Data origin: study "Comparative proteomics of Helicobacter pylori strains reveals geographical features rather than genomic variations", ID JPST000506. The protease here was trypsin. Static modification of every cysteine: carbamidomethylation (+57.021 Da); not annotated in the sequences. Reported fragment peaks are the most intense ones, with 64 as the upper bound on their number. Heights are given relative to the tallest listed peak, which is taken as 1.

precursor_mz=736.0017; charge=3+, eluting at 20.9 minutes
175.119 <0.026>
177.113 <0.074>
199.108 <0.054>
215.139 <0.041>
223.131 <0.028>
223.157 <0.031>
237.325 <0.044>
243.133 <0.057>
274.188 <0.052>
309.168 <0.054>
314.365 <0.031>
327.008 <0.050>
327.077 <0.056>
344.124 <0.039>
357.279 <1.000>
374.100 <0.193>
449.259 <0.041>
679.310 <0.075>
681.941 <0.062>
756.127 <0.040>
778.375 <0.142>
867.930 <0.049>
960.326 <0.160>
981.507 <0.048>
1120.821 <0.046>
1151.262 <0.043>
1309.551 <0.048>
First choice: [Gln->pyro-Glu]-QDM[Oxidation]VDDQELLELVEM[Oxidation]EVR [90%]
Modified residues: cyclisation to pyroglutamate on the N-terminus, oxidation on M3 and oxidation on M15
Chemical formula: C91H148N22O37S2
Precursor mass error: +0.7 ppm
Explained intensity: 25%
Protein's organism: Helicobacter pylori
Neutral mass: 2204.983 Da
Residues whose order the peaks leave open: Q1-M3, V4-E8, L9-L12, E14-E16
Fragment annotation: y1 = 175.119 | y2 = 274.188 | y5 = 679.310 | y6 = 778.375 | b3 = 374.100 | b8 = 960.326